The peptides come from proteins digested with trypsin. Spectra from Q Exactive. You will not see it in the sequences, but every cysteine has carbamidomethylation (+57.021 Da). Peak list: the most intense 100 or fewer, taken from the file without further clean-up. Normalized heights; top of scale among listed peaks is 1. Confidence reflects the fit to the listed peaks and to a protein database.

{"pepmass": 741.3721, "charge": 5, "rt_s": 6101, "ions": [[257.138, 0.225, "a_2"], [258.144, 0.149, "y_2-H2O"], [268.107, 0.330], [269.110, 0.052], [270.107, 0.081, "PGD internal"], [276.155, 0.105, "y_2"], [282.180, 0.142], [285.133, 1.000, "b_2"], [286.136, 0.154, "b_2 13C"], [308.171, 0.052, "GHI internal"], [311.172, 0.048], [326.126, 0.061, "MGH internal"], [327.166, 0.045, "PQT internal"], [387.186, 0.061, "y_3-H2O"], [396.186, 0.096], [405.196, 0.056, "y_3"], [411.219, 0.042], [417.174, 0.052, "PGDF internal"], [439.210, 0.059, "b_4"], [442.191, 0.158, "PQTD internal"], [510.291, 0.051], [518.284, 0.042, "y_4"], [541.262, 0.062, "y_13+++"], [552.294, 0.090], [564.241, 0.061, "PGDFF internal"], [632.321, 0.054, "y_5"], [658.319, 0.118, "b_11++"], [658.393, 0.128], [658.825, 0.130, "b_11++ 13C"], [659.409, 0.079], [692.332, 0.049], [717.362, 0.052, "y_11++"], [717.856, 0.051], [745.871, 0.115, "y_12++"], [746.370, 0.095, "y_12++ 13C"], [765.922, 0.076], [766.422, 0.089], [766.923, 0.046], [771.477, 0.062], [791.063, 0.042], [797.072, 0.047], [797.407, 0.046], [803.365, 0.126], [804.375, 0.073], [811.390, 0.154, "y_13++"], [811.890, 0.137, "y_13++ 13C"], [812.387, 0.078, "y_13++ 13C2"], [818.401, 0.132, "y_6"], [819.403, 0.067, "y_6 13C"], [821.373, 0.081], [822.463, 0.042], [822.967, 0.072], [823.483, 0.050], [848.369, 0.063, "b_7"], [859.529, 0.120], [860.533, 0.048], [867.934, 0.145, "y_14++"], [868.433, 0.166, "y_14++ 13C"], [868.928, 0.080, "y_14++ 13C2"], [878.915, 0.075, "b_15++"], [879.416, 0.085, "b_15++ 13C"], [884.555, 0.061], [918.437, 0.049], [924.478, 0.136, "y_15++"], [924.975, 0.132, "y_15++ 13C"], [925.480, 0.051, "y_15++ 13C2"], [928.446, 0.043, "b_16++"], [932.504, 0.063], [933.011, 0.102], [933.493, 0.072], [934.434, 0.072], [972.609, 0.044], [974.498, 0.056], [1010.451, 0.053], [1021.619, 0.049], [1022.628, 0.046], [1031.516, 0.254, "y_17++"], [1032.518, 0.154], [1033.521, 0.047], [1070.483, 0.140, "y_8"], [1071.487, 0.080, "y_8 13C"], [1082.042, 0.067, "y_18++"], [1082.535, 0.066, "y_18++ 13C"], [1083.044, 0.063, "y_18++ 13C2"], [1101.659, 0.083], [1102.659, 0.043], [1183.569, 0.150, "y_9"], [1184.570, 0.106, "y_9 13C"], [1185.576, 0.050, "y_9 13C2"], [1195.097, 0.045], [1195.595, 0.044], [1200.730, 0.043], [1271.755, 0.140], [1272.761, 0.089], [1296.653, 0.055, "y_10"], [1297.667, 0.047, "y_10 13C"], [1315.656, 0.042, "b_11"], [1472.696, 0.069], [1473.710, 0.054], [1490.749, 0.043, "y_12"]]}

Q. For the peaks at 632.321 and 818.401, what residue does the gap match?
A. The distance between the peaks is 186.080, which fits the residue mass of tryptophan (W), 186.079.

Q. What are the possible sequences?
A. FHPGDFFKEPLPQTDVLIMGHILHDWNLEEK - near certain, 99%

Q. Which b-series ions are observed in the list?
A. b2, b4, b7, b11, b15 and b16.